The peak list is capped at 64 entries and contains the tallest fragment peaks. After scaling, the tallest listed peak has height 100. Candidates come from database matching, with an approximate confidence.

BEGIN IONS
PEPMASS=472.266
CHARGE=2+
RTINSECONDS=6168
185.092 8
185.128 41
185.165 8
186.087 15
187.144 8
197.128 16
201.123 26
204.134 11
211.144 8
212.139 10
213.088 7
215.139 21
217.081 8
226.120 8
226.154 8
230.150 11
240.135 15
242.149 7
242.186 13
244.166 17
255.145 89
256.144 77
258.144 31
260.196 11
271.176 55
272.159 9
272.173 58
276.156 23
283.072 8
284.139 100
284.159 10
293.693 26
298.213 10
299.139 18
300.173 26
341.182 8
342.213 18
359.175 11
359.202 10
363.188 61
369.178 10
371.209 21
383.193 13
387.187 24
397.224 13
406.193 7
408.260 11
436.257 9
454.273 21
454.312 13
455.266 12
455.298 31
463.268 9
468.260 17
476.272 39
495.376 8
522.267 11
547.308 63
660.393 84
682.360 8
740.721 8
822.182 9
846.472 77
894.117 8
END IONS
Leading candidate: PWIALSEK
Conf.: confident, 99%
Could also be: none
Molecular formula: C45H70N10O12
Calculated mass: 942.5175 Da
Explained intensity: 50%
Backbone bonds with an ion: 6 of 7
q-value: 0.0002
Source protein: 30S ribosomal protein S1 (rpsA, Q8KFN4)
Taxon: Chlorobaculum tepidum
Measured neutral mass: 942.517 Da
Cleavage: one end was not made by the enzyme
Fragment annotation:
m/z 284.14: b2
m/z 660.39: y6
m/z 256.14: a2
m/z 846.47: y7
m/z 547.31: y5
m/z 363.19: y3
m/z 185.13: int. IA
m/z 476.27: y4
m/z 258.14: y2-18
m/z 300.17: int. WI
m/z 201.12: int. LS
m/z 276.16: y2
m/z 371.21: int. WIA
m/z 468.26: b4
m/z 397.22: b3
m/z 298.21: int. IAL
m/z 272.16: int. ALS
m/z 217.08: int. SE

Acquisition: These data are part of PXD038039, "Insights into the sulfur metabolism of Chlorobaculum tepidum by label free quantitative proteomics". Source species: Chlorobaculum tepidum TLS. Experimental condition: material: whole cell lysate; time: 40 hours post incubation. The proteins were cleaved with trypsin. Fragmentation: HCD.